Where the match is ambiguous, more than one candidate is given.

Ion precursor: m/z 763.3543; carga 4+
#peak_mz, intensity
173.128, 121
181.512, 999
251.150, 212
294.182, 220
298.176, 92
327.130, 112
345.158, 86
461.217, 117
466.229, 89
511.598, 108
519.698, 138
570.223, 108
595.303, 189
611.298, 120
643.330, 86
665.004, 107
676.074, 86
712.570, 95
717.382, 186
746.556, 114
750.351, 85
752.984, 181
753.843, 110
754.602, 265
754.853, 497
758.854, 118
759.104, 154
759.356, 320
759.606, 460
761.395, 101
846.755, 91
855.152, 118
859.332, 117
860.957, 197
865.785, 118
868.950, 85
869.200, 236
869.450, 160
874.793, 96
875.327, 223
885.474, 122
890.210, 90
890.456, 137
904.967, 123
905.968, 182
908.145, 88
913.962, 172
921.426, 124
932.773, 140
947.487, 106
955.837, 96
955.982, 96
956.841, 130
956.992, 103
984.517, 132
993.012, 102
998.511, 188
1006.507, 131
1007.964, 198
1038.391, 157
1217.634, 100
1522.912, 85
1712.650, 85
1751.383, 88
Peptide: LHNMVPDNVEVIHQIATTYDM(ox)M(ox)GDFK
Reliability: 90%
Mods: oxidation on M21 and oxidation on M22; Neutral mass: 3049.388 Da; Stretches of unproven order: L1-H2, N3-V5, P6-N8, V9-A16, D20-M22, G23-D24, F25-K26
Marked peaks: 759.606 [p-NH3++++ M+2], 759.356 [p-NH3++++ M+1], 875.327 [y7], 294.182 [y2], 251.150 [b2], 595.303 [b5], 998.511 [b18-NH3++], 905.968 [b16++], 1038.391 [y8], 759.104 [p-NH3++++], 519.698 [y8++], 921.426 [b8], 758.854 [p-H2O++++], 461.217 [b8++], 327.130 [int(PDN)], 570.223 [y9++], 947.487 [b17-H2O++], 466.229 [y4], 345.158 [int(NMV)]

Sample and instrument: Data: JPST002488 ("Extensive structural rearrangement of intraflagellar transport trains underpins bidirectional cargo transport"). This one is from Chlamydomonas reinhardtii. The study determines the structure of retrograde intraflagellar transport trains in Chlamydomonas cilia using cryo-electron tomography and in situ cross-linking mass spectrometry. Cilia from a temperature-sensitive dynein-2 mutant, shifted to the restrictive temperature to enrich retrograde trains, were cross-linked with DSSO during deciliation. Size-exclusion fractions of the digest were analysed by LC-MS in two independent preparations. Sample details: strain: CC-4422 (dhc1b-3, mt+); genotype: dhc1b-3 temperature-sensitive dynein-2 heavy chain mutant; material: cilia; treatment: 34 °C for 10 hours, in situ DSSO cross-linking; medium: Tris-acetate-phosphate (TAP); extract: DSSO cross-linked peptides, size exclusion chromatography fraction; fraction: SEC A4. The digestion used trypsin. Tandem mass spectra were obtained on Orbitrap Eclipse.